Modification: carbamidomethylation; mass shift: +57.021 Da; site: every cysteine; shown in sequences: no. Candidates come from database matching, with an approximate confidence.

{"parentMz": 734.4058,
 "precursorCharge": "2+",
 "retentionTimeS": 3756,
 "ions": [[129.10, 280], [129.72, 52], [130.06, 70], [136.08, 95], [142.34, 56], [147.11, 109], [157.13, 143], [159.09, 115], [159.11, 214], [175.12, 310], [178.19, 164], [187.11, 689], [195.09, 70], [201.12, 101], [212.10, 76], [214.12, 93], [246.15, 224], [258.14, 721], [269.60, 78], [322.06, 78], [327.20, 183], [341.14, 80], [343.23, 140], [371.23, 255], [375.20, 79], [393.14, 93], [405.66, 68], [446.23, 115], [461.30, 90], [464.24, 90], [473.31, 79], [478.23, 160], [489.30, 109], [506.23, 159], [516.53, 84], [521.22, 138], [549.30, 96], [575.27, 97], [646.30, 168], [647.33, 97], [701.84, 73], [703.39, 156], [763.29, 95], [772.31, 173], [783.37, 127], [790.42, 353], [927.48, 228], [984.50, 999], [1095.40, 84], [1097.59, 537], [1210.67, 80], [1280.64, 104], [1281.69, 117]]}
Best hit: SVAIIGHSMGGLVAR [0.99]
Molecular formula: C63H110N20O18S
Calculated mass: 1466.8028 Da
Mass error: -3.9 ppm
Intensity explained: 58%
Bond coverage: 9 of 14
Protein: GPI inositol-deacylase (PGAP1, Q75T13)
Protein positions: 167-181
Species: Homo sapiens
Order taken from the database: S1-V2, M9-V13
Fragment ions: 175.12 -> y1 +R | 246.15 -> y2 +A | 703.39 -> y7 | 790.42 -> y8 +S | 927.48 -> y9 +H | 464.24 -> y9 2+ | 984.50 -> y10 +G | 1097.59 -> y11 +I | 549.30 -> y11 2+ | 1210.67 -> y12 +I | 187.11 -> b2 +SV | 258.14 -> b3 +A | 371.23 -> b4 +I | 159.11 -> a2 | 343.23 -> a4 | 195.09 -> internal GH | 327.20 -> internal GGLV

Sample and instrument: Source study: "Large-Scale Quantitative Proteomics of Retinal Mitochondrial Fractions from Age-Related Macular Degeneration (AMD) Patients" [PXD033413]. The sample originates from Homo sapiens. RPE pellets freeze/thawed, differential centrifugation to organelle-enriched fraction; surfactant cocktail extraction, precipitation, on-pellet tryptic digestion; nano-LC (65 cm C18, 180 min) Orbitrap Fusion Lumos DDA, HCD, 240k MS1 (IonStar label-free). Experimental condition: material: retinal pigment epithelium, organelle-enriched fraction; clinical group: no AMD (Minnesota Grading System stage 1). Digest: trypsin. Mass spectrometer: Orbitrap Fusion Lumos.